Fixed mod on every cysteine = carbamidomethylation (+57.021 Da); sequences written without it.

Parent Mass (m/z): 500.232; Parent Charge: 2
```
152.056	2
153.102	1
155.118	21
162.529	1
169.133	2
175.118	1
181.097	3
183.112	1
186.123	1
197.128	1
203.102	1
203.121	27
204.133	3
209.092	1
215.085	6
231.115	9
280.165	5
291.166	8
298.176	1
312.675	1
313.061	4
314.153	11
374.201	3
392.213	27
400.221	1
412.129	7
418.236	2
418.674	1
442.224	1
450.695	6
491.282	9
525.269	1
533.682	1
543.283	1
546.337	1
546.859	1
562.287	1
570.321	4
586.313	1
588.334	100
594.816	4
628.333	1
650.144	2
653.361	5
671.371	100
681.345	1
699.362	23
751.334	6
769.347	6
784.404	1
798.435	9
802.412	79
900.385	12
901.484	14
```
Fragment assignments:
204.13: y2 +GK
291.17: y3 +S
392.21: y4 +T
491.28: y5 +V
588.33: y6 +P
769.35: y7 +T[+79.9663]
900.39: y8 +M
450.70: y8^2
231.12: b2 +VM
412.13: b3 +T[+79.9663]
186.12: y2-H2O
374.20: y4-H2O
570.32: y6-H2O
671.37: y7-H3PO4
751.33: y7-H2O
802.41: y8-H3PO4
314.15: b3-H3PO4
203.12: a2
169.13: internal PV-CO
197.13: internal PV
280.17: internal PVT-H2O
298.18: internal PVT
313.06: internal MT[+79.9663]
Possible identities:
- VMT[+79.9663]PVTSGK: 99%
Modifications: phosphorylation on T3 | Theoretical neutral mass: 998.4508 Da | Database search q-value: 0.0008 | Residues whose order the peaks leave open: G8-K9

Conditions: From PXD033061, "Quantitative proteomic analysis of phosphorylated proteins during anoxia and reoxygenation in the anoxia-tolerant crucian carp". Sample source (organism): Carassius carassius. Recorded for this sample: material: brain; extract: phosphopeptides (TiO2 enrichment). Protease used: trypsin. MS instrument: Q Exactive.